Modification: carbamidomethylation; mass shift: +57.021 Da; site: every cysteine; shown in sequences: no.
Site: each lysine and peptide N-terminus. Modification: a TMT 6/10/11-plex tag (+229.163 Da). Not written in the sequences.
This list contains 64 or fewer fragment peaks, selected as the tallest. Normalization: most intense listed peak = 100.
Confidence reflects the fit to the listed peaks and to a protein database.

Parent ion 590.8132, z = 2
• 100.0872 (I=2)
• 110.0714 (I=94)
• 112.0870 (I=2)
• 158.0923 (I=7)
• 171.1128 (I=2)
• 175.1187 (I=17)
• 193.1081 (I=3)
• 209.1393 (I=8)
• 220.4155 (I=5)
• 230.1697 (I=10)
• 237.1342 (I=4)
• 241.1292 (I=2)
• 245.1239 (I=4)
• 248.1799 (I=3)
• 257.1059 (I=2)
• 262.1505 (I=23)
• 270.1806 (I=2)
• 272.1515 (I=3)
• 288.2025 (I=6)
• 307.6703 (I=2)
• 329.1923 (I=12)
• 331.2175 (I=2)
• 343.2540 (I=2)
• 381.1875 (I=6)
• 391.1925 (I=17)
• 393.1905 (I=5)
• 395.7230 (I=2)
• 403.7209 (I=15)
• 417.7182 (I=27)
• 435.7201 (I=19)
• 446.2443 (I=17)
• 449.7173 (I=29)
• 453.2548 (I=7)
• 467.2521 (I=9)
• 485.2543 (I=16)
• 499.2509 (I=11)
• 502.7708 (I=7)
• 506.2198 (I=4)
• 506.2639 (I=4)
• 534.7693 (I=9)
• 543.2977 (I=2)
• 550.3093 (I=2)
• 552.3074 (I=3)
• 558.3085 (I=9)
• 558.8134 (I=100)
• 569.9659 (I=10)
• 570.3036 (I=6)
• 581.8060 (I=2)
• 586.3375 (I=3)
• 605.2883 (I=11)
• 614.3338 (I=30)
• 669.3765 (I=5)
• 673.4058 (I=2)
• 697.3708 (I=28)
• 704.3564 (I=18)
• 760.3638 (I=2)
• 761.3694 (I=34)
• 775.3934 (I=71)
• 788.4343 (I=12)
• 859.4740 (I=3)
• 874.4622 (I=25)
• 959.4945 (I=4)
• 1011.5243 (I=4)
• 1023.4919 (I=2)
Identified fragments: [(175.1187, "y1"), (393.1905, "y3"), (331.2175, "b1"), (673.4058, "b5"), (788.4343, "b6"), (859.4740, "b7"), (158.0923, "y1-NH3"), (329.1923, "y3-CH4SO"), (381.1875, "y7-H2O²⁺"), (558.8134, "parent-CH4SO²⁺"), (581.8060, "parent-H2O²⁺"), (112.0870, "R-NH3 immonium"), (230.1697, "tag ion")]
Possible identities:
- TASLADAM(ox)R | 60%
- something unlisted | 40%
Measured neutral mass: 1179.612 Da

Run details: Biological source: Oceanidesulfovibrio marinus. The sample: run type: fraction series; strain: CS1; material: cells. The peptides result from digestion with trypsin. The instrument was Q Exactive Plus, and the fragmentation method was HCD.